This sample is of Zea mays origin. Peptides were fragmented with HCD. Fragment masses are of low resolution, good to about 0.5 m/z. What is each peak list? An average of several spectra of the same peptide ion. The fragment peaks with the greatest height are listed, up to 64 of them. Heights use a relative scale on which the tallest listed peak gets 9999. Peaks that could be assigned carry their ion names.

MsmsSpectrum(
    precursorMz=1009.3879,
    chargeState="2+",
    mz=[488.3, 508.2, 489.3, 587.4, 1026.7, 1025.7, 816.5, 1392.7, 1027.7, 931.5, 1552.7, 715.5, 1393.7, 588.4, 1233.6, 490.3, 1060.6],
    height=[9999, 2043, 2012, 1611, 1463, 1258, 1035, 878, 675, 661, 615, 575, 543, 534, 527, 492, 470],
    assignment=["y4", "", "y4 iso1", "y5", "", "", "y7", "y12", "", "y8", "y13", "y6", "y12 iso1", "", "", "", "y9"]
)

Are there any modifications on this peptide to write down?
Yes. Modification entry: carbamidomethylation on C2, carbamidomethylation on C5 and carbamidomethylation on C6.

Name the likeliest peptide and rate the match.
SC(+57.02)FAC(+57.02)C(+57.02)GDEDTQVPDTR
Confidence: 99%

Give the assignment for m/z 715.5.
m/z 715.5 is y6: the last 6 residues (QVPDTR), charge 1+.

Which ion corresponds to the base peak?
Identity of m/z 488.3: y4 - the last 4 residues (PDTR), charge 1+.

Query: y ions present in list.
y4, y5, y6, y7, y8, y9, y12 and y13.